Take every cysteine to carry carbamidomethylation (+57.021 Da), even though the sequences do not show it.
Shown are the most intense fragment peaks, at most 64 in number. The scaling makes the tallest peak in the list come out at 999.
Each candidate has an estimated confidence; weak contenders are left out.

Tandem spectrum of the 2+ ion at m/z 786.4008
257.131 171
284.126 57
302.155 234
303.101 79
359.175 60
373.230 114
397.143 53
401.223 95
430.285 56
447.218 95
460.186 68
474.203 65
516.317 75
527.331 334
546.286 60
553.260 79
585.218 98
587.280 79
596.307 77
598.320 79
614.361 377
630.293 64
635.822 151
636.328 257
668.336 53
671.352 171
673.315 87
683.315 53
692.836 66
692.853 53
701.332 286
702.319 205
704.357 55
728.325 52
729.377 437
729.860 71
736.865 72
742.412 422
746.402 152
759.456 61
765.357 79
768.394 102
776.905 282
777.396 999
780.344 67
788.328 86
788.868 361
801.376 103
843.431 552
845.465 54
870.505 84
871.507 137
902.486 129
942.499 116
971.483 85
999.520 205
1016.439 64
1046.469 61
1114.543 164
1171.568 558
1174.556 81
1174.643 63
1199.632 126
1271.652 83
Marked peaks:
302.155  b3
359.175  AMVG internal
401.223  b4
430.285  y4
527.331  y5
614.361  y6
630.293  b7
635.822  y13++
692.836  y14-NH3++
701.332  y14++
729.377  y7
736.865  y15++
777.396  p-H2O++
843.431  y8
942.499  y9
999.520  y10
1114.543  y11
1171.568  y12
Sequences that fit: {"VAMVGDGVNDSPALAR": "99%"}
PTMs: none
Mass error: +6.2 ppm
Observed mass: 1570.787 Da
Order taken from the database: A13-R16

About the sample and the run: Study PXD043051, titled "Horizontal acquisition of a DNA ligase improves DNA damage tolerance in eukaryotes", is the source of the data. The sample was obtained from Adineta vaga. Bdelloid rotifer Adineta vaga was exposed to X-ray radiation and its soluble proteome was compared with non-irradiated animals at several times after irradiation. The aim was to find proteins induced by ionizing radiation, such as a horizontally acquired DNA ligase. Digest: trypsin. The instrument in this experiment was timsTOF Pro.